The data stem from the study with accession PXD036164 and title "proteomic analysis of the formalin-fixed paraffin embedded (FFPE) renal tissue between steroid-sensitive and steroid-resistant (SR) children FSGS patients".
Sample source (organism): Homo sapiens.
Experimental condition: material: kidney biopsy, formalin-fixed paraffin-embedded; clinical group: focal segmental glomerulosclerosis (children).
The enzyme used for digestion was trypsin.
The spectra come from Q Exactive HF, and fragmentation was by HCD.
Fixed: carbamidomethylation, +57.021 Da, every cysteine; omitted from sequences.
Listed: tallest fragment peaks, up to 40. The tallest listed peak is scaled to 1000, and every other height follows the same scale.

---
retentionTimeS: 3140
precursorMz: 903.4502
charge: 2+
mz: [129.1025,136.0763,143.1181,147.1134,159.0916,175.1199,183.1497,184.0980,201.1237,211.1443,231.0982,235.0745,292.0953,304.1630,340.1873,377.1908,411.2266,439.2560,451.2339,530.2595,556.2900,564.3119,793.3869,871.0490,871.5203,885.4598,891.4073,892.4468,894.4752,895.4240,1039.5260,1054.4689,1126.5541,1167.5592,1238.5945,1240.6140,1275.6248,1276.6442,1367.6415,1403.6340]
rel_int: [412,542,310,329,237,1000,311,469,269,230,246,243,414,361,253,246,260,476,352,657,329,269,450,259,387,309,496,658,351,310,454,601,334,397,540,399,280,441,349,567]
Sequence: K[Succinyl]PLEALYGYDYFAR (0.80)
What each peak is:
y1: 175.1199
y8: 1054.4689
Y immonium: 136.0763
y10: 1238.5945
y7: 891.4073
b3: 439.2560
y9: 1167.5592
y11: 1367.6415
y4: 556.2900
a1: 201.1237
internal-PLEA: 411.2266
internal-PLE: 340.1873